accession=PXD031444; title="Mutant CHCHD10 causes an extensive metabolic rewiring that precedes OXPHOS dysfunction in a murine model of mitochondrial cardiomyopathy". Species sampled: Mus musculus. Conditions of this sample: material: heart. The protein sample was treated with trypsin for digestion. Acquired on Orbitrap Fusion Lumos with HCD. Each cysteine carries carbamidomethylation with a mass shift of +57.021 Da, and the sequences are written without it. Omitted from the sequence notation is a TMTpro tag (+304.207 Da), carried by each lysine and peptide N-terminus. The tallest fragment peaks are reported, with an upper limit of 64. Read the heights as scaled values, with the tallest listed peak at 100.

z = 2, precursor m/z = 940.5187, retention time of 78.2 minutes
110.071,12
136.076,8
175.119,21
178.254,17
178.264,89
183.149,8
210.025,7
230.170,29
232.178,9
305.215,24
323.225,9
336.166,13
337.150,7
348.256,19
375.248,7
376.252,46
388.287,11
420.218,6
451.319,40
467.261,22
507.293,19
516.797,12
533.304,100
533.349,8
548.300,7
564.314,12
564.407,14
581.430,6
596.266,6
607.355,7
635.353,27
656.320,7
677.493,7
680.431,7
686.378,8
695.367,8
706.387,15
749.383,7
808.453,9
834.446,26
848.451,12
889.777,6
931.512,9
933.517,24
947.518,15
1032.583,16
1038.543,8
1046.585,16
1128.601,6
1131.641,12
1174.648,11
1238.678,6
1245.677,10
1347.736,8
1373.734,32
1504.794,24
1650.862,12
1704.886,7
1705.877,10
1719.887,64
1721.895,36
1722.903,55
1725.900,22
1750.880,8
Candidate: AMGAAQVVVTDLSASR (0.99)
Molecular formula: C73[13C]7H139N21[15N]2O26S
Precursor error: +3.8 ppm
From protein: Sorbitol dehydrogenase (Sord, Q64442)
Position in protein: 194-209
Species: Mus musculus
Assigned peaks: 533.30 is y5; 376.25 is b1; 1373.73 is y14; 635.35 is b4; 834.45 is b6; 933.52 is b7; 305.22 is intact tag; 1504.79 is y15; 175.12 is y1; 507.29 is b2; 348.26 is a1; 1046.59 is y10; 1032.58 is b8; 706.39 is b5; 947.52 is y9; 564.31 is b3; 1131.64 is b9; 848.45 is y8; 1174.65 is y11; 1245.68 is y12; 931.51 is prec-H2O++; 1347.74 is b11; 749.38 is y7; 607.36 is a4; 420.22 is y4